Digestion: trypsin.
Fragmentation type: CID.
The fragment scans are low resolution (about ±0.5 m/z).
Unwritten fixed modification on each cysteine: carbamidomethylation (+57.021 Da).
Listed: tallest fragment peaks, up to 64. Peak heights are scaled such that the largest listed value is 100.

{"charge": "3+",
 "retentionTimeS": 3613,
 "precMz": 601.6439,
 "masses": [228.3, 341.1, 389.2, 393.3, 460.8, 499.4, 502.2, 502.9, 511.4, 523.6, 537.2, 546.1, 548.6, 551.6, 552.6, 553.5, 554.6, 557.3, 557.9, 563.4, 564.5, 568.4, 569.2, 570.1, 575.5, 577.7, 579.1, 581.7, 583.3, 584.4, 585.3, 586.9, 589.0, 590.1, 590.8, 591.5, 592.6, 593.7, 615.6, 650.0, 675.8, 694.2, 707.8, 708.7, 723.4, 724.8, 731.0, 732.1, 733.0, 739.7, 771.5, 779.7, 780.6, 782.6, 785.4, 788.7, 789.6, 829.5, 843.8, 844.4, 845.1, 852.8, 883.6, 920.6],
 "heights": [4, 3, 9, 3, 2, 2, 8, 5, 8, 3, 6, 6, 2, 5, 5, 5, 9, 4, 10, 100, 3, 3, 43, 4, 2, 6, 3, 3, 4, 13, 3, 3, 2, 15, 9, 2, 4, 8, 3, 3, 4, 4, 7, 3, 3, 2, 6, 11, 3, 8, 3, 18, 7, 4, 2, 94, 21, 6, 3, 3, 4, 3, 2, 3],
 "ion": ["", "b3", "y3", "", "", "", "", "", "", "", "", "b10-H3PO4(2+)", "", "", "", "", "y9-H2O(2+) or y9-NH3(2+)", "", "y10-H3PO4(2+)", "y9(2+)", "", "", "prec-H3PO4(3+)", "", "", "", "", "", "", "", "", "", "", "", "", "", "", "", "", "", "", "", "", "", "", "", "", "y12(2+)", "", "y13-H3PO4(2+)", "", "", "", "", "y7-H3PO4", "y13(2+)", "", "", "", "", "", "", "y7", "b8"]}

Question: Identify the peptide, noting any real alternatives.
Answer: VQLLHSQNTS(+79.97)LINQK (confidence 90%) / VQLLHSQNT(+79.97)SLINQK (confidence 10%)

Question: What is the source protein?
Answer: Myosin-6 (Myh6, Q02566), residues 1715 to 1729 (not unique: other genes encoding it, 1).